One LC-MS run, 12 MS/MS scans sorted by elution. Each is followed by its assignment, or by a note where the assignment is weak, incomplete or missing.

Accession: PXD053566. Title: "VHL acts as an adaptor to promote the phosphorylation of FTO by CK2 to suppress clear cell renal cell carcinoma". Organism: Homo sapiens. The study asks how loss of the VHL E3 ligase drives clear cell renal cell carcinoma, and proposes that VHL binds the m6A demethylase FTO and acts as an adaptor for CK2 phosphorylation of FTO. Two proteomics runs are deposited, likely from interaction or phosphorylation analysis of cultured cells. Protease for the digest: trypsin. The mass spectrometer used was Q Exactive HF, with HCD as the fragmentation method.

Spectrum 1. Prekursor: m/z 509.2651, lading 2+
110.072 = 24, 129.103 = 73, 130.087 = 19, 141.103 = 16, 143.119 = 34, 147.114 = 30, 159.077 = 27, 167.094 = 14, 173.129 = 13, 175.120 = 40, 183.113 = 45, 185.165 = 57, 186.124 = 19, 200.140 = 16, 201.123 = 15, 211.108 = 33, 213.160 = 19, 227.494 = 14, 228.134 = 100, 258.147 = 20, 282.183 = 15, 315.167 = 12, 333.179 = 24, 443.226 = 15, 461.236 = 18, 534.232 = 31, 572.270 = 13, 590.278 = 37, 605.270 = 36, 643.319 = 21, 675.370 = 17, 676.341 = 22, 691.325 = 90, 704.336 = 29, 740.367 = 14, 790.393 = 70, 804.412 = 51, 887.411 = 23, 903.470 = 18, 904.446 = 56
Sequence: LNVTEQE[Carbamidomethyl]K
P(correct): 0.75
Other candidates: another sequence or form (0.25)
Labelled peaks: 129.10 -> y1-H2O, 130.09 -> y1-NH3, 147.11 -> y1, 173.13 -> int. VT-CO, 183.11 -> int. VT-H2O, 200.14 -> a2, 201.12 -> int. VT, 211.11 -> b2-NH3, 228.13 -> b2, 315.17 -> y2-H2O, 333.18 -> y2, 443.23 -> y3-H2O, 461.24 -> y3, 572.27 -> y4-H2O, 590.28 -> y4, 691.33 -> y5, 790.39 -> y6, 887.41 -> y7-NH3, 904.45 -> y7

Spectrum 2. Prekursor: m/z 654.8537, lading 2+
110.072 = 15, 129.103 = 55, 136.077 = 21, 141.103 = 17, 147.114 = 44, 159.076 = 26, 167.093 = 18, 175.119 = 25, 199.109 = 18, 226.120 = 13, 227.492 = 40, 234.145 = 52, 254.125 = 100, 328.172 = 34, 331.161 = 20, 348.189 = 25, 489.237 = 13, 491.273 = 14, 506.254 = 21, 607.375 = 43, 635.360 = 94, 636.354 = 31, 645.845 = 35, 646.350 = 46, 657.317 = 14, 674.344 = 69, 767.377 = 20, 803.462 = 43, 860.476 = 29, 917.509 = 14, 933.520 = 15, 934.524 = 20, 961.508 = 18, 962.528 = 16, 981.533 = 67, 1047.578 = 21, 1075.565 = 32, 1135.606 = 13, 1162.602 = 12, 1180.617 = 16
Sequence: [Carbamidomethyl]-NRPPLPAGTNSK
P(correct): 0.70
Other candidates: another sequence or form (0.30)
Labelled peaks: 129.10 -> y1-H2O, 147.11 -> y1, 159.08 -> int. GT, 226.12 -> int. PAG, 234.15 -> y2, 328.17 -> b2, 331.16 -> y3-NH3, 348.19 -> y3, 489.24 -> y5-NH3, 491.27 -> y10++, 506.25 -> y5, 635.36 -> b5, 645.85 -> precursor-H2O++, 646.35 -> precursor-NH3++, 657.32 -> y7-NH3, 674.34 -> y7, 803.46 -> b7, 860.48 -> b8, 961.51 -> b9, 981.53 -> y10, 1075.57 -> b10, 1162.60 -> b11

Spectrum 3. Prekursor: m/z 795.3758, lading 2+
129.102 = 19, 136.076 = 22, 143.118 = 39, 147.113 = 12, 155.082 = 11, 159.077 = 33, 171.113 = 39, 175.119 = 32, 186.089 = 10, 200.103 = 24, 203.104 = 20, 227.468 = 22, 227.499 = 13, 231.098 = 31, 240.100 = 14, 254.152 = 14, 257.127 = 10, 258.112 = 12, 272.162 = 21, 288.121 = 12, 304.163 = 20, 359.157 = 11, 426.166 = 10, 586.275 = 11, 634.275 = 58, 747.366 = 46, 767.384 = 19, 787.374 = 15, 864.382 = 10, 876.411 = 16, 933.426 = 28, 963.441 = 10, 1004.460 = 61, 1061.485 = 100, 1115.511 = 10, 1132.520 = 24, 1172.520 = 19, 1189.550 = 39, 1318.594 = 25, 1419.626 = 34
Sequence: AVTEQGAE[Carbamidomethyl]LSNEER
P(correct): 0.75
Other candidates: another sequence or form (0.25)
Labelled peaks: 143.12 -> a2, 171.11 -> b2, 175.12 -> y1, 186.09 -> int. QG, 203.10 -> int. TE-CO, 231.10 -> int. TE, 254.15 -> b3-H2O, 257.13 -> int. QGA, 272.16 -> b3, 304.16 -> y2, 359.16 -> int. TEQ, 586.28 -> b6, 634.28 -> y5, 747.37 -> y6, 933.43 -> y7, 1004.46 -> y8, 1061.49 -> y9, 1172.52 -> y10-NH3, 1189.55 -> y10, 1318.59 -> y11, 1419.63 -> y12

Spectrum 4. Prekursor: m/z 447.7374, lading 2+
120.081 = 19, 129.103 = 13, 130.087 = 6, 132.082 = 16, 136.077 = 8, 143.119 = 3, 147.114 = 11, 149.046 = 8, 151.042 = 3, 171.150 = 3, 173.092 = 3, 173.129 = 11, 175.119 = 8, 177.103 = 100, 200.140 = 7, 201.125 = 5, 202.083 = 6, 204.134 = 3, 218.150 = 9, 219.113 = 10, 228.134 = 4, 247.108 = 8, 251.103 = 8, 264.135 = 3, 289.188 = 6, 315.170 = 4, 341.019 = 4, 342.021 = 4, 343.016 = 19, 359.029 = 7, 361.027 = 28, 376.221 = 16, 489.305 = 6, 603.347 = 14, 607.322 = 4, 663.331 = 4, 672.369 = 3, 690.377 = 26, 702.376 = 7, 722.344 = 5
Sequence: [Carbamidomethyl]-FSNISAAK
P(correct): 0.85
Other candidates: another sequence or form (0.15)
Labelled peaks: 120.08 -> imm(F), 129.10 -> y1-H2O, 130.09 -> y1-NH3, 147.11 -> y1, 177.10 -> a1, 200.14 -> y2-H2O, 201.13 -> y2-NH3, 202.08 -> int. SN, 218.15 -> y2, 228.13 -> int. NI, 264.14 -> a2, 289.19 -> y3, 376.22 -> y4, 489.31 -> y5, 603.35 -> y6, 672.37 -> y7-H2O, 690.38 -> y7

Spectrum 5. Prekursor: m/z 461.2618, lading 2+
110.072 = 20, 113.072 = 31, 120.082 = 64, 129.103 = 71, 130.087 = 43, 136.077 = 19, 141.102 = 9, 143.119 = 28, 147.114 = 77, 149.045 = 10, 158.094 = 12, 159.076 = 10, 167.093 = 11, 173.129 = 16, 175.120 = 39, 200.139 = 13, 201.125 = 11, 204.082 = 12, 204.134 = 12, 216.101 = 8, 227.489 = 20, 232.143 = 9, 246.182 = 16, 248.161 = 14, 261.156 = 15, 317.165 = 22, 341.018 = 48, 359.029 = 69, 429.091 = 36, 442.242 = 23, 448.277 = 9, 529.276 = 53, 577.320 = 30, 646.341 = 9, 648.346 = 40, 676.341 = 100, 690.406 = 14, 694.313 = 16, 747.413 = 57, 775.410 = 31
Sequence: RID[Carbamidomethyl]SFVK
P(correct): 0.35
Other candidates: [Carbamidomethyl]-RIDSFVK (0.15); another sequence or form (0.50)
Labelled peaks, assuming the first: 120.08 -> imm(F), 129.10 -> y1-H2O, 130.09 -> y1-NH3, 147.11 -> y1, 246.18 -> y2, 442.24 -> b3, 529.28 -> b4, 648.35 -> a5, 676.34 -> b5, 747.41 -> y6-H2O, 775.41 -> b6

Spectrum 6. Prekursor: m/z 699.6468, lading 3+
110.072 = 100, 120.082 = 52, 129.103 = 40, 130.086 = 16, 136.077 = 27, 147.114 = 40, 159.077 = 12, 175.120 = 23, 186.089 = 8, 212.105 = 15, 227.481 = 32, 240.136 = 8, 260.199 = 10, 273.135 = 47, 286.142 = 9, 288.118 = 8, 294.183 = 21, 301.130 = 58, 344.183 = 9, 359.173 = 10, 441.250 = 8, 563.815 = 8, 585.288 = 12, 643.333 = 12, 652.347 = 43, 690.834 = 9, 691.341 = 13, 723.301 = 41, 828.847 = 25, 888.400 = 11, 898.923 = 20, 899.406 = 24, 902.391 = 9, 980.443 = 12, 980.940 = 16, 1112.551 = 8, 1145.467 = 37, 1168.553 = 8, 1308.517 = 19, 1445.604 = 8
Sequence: HYSEAVADRED[Carbamidomethyl]DPNFFK
P(correct): 0.10
Other candidates: HYSEAVAD[Carbamidomethyl]REDDPNFFK (0.10); HYSEAVADREDD[Carbamidomethyl]PNFFK (0.10); HYSEAVADRE[Carbamidomethyl]DDPNFFK (0.05); another sequence or form (0.65)
Labelled peaks, assuming the first: 110.07 -> imm(H), 120.08 -> imm(F), 129.10 -> y1-H2O, 130.09 -> y1-NH3, 136.08 -> imm(Y), 147.11 -> y1, 212.11 -> int. PN, 273.14 -> a2, 286.14 -> int. VAD, 288.12 -> int. SEA, 294.18 -> y2, 301.13 -> b2, 359.17 -> int. PNF, 441.25 -> y3, 652.35 -> y5, 723.30 -> b12++, 828.85 -> b14++, 898.92 -> y15++, 902.39 -> b15++, 980.44 -> y16++, 980.94 -> y16++ iso1, 1445.60 -> b12

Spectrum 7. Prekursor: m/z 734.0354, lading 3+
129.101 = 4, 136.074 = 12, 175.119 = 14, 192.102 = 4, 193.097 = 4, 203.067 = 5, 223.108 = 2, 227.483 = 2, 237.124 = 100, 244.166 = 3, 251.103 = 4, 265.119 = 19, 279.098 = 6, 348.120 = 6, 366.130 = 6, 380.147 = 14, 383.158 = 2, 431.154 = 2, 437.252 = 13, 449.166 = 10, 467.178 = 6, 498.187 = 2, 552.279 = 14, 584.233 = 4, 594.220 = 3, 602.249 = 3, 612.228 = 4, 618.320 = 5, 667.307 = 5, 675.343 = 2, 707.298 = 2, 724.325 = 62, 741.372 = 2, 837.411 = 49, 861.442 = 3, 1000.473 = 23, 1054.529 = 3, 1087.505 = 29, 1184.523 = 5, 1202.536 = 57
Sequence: ARPFPDGLAED[Carbamidomethyl]IDKGEVSAR
P(correct): 0.30
Other candidates: another sequence or form (0.70)
Labelled peaks: 175.12 -> y1, 618.32 -> y6, 741.37 -> b7, 861.44 -> y8, 1054.53 -> b10

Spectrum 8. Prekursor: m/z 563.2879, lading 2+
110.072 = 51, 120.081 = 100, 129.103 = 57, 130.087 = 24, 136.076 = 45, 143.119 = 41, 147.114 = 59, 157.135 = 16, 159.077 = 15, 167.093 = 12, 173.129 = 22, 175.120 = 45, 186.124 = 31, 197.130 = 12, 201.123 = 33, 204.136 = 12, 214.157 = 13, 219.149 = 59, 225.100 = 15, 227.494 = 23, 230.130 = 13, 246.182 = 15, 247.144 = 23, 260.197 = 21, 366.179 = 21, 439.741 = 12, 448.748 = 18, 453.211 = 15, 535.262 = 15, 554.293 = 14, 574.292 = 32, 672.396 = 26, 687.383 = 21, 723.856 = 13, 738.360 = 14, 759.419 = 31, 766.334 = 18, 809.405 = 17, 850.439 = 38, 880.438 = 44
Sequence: QFYINVE[Carbamidomethyl]R
P(correct): 0.70
Other candidates: another sequence or form (0.30)
Labelled peaks: 120.08 -> imm(F), 136.08 -> imm(Y), 175.12 -> y1, 535.26 -> b4-NH3, 554.29 -> precursor-H2O++, 574.29 -> y4, 687.38 -> y5, 850.44 -> y6

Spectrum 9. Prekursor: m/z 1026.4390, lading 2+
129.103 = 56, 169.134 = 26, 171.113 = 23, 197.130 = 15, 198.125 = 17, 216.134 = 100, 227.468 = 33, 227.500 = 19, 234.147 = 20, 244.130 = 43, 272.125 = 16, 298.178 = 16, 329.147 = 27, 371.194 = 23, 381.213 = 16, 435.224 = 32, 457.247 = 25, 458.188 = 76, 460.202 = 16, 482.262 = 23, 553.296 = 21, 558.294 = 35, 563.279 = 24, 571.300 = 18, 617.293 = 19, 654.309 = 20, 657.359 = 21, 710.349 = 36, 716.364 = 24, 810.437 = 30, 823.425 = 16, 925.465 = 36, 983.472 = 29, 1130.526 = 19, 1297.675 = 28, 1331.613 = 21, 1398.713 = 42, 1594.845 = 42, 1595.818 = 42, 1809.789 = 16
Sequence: [Carbamidomethyl]-SVTDC[Carbamidomethyl]TSNFC[Carbamidomethyl]LFQSNSK
P(correct): 0.65
Other candidates: another sequence or form (0.35)
Labelled peaks: 129.10 -> y1-H2O, 216.13 -> a2, 234.15 -> y2, 244.13 -> b2, 435.22 -> y4, 460.20 -> b4, 563.28 -> y5, 710.35 -> y6, 823.43 -> y7, 983.47 -> y8, 1130.53 -> y9, 1331.61 -> y11

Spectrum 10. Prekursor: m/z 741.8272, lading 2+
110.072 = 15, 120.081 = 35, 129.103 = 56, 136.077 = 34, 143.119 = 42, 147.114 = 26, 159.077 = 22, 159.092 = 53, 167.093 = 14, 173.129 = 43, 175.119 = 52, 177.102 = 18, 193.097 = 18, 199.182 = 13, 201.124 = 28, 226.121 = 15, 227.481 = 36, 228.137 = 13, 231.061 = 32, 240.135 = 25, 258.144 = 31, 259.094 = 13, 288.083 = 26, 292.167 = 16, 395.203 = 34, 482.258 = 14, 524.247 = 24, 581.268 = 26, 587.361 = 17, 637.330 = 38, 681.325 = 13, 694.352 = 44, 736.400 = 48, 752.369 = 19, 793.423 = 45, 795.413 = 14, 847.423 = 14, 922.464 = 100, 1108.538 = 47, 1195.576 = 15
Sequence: DDGSWE[Carbamidomethyl]VIEGYR
P(correct): 0.40
Other candidates: DDGSWEVIE[Carbamidomethyl]GYR (0.35); another sequence or form (0.25)
Labelled peaks, assuming the first: 136.08 -> imm(Y), 159.09 -> imm(W), 175.12 -> y1, 231.06 -> b2, 288.08 -> b3, 395.20 -> y3, 524.25 -> y4, 637.33 -> y5, 736.40 -> y6, 922.46 -> y7, 1108.54 -> y8, 1195.58 -> y9

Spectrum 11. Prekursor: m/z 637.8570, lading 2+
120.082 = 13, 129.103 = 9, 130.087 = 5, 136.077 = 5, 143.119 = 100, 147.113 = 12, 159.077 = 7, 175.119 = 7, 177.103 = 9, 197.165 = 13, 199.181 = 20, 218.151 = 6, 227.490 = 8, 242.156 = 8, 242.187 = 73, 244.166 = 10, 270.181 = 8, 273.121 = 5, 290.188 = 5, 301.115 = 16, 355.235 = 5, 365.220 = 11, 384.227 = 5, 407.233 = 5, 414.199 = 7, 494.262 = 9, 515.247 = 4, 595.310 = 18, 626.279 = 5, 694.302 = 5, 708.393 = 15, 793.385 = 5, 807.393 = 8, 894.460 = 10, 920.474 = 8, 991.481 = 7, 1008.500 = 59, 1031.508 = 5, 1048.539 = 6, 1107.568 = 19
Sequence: IIQLLDD[Carbamidomethyl]YPK
P(correct): 0.40
Other candidates: IIQLLD[Carbamidomethyl]DYPK (0.35); another sequence or form (0.25)
Labelled peaks, assuming the first: 129.10 -> y1-H2O, 130.09 -> y1-NH3, 136.08 -> imm(Y), 147.11 -> y1, 199.18 -> a2, 244.17 -> y2, 355.24 -> b3, 407.23 -> y3, 694.30 -> y5, 807.39 -> y6, 920.47 -> y7, 1031.51 -> y8-NH3, 1048.54 -> y8

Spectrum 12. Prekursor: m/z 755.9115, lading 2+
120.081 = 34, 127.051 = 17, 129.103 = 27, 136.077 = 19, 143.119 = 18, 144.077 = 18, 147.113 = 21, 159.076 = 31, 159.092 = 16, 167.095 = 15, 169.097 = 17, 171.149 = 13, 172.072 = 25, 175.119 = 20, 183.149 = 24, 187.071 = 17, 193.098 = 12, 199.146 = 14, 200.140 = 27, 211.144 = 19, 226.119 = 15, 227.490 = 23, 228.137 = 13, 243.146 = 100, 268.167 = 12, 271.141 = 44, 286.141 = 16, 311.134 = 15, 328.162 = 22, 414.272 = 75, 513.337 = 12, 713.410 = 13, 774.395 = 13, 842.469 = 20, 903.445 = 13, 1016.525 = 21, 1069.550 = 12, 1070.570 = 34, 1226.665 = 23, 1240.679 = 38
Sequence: [Carbamidomethyl]-NVGLDIEAEVPAVK
P(correct): 0.80
Other candidates: another sequence or form (0.20)
Labelled peaks: 129.10 -> y1-H2O, 144.08 -> a1, 147.11 -> y1, 169.10 -> int. PA, 172.07 -> b1, 243.15 -> a2, 268.17 -> int. VPA, 271.14 -> b2, 286.14 -> int. GLD, 311.13 -> b3-NH3, 328.16 -> b3, 414.27 -> y4, 513.34 -> y5, 713.41 -> y7, 842.47 -> y8, 1070.57 -> y10, 1240.68 -> y12